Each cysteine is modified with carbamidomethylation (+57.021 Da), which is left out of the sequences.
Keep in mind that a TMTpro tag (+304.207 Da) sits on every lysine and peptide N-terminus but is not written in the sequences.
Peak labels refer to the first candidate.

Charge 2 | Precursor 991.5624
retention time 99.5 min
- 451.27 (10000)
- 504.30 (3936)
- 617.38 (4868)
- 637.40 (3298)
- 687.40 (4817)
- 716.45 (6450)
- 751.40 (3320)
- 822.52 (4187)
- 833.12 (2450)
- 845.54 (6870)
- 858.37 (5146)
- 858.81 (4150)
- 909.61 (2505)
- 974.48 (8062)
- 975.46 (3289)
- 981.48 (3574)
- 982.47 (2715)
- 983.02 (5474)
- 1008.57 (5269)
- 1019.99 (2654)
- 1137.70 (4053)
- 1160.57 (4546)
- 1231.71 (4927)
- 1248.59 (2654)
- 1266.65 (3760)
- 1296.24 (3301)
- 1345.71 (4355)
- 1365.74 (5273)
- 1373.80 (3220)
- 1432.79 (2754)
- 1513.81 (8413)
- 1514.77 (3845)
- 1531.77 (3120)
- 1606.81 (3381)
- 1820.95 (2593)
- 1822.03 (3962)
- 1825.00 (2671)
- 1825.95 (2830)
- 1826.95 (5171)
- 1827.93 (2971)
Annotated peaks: {"451.27": "y1 +K", "637.40": "y3 +SV", "751.40": "y4 +N", "822.52": "y5 +A", "1008.57": "y6 +W", "1137.70": "y7 +E", "1266.65": "y8 +E", "1365.74": "y9 +V", "1606.81": "y11 +QL", "504.30": "b2 +AQ", "617.38": "b3 +L", "716.45": "b4 +V", "845.54": "b5 +E", "974.48": "b6 +E", "1160.57": "b7 +W", "1231.71": "b8 +A", "1345.71": "b9 +N", "1432.79": "b10 +S", "1531.77": "b11 +V", "1248.59": "y8-H2O", "1513.81": "b11-H2O", "983.02": "precursor-H2O++", "975.46": "b6 isotope", "1514.77": "b11-H2O isotope"}
Putative peptide: AQLVEEWANSVK
Certainty: 0.99
Modifications: only the fixed ones
Molecular formula: C77[13C]14H146N18[15N]4O26
Monoisotopic mass: 1981.1130 Da
Intensity explained: 68%
Bonds covered: 11 of 11
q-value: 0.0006
From protein: Neuroserpin (SERPINI1, F6V360)
Protein's organism: Macaca mulatta
Neutral mass: 1981.110 Da

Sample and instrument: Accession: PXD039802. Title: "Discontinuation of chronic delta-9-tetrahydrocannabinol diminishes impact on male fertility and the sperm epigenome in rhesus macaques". The biological material was derived from Macaca mulatta. Experimental condition: run type: fraction series; material: seminal fluid; mixed conditions: pre-THC, moderate THC, heavy THC and post-discontinuation samples plus pooled reference. The proteins underwent trypsin digestion. Which instrument? Orbitrap Fusion. Expect fragment mass errors of up to 0.5 m/z.